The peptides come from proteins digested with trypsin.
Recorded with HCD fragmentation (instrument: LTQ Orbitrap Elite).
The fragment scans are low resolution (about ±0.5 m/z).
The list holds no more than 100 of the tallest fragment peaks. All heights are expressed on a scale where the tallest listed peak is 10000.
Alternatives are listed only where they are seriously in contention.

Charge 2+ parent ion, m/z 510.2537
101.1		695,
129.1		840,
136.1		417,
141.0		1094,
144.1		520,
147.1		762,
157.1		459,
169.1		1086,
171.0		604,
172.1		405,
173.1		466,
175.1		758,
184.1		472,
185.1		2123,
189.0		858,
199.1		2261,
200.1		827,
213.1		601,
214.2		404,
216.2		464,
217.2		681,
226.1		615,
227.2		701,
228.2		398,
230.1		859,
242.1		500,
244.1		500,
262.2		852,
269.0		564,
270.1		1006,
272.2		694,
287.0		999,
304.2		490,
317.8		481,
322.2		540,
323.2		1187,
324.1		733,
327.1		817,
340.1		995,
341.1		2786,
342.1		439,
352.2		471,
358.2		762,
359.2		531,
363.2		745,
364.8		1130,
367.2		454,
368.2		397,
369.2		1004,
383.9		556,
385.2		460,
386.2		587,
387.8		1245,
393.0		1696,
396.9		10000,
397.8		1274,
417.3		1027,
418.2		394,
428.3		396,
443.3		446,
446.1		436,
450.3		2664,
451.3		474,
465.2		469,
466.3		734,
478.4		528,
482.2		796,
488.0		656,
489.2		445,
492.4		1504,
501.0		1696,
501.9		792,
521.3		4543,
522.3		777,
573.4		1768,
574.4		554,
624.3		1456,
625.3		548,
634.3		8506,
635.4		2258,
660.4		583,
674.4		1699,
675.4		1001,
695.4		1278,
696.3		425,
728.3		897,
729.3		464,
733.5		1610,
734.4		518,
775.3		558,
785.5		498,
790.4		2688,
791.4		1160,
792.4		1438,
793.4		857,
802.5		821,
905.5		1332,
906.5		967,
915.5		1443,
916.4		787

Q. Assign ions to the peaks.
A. y6 = 634.3 | y5 = 521.3 | y8 = 790.4 | y4 = 450.3 | y6+i = 635.4 | y7 = 733.5 | y9 = 905.5 | y8+i = 791.4 | b3-NH3 = 270.1 | b4-NH3 = 369.2 | b3 = 287.0 | y9+i = 906.5 | b2 = 230.1 | y2 = 262.2 | y1-H2O = 129.1 | b5-NH3 = 482.2 | y5+i = 522.3 | y1 = 147.1 | y3 = 363.2 | b2-NH3 = 213.1 | b4 = 386.2 | b3-H2O = 269.0 | y7+i = 734.4 | y4+i = 451.3

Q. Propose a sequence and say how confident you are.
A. {"NDGVLASTDK": "99%"}

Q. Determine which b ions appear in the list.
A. b2, b3 and b4.